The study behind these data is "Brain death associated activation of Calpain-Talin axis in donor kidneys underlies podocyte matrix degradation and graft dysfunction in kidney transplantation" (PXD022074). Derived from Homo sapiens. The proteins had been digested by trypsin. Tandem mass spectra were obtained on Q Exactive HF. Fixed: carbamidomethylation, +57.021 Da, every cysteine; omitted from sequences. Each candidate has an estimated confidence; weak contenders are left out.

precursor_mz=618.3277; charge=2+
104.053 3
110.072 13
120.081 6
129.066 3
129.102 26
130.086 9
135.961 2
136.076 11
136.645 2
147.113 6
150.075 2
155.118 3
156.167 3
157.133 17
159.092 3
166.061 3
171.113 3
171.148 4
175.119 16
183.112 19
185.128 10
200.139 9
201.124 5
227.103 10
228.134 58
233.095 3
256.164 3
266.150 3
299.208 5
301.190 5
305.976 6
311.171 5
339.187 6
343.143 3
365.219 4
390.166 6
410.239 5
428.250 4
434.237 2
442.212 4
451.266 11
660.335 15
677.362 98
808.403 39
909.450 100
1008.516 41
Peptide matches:
1. AGVVTMPEYLR - 0.99
Modified residues: none
Error: +2.3 ppm
Bond coverage: 7 of 10
Source protein: Sodium/glucose cotransporter 1 (SLC5A1, P13866)
Protein's organism: Homo sapiens
Assignments: imm. M = 104.05; b2 = 129.07; imm. Y = 136.08; y1 = 175.12; internal-VT-H2O = 183.11; a3 = 200.14; internal-VT = 201.12; internal-PE = 227.10; b3 = 228.13; internal-TM = 233.10; internal-GVV = 256.16; y5++ = 339.19; internal-PEY = 390.17; b5-H2O = 410.24; b5 = 428.25; y3-NH3 = 434.24; y3 = 451.27; y5-NH3 = 660.34; y5 = 677.36; y6 = 808.40; y7 = 909.45; y8 = 1008.52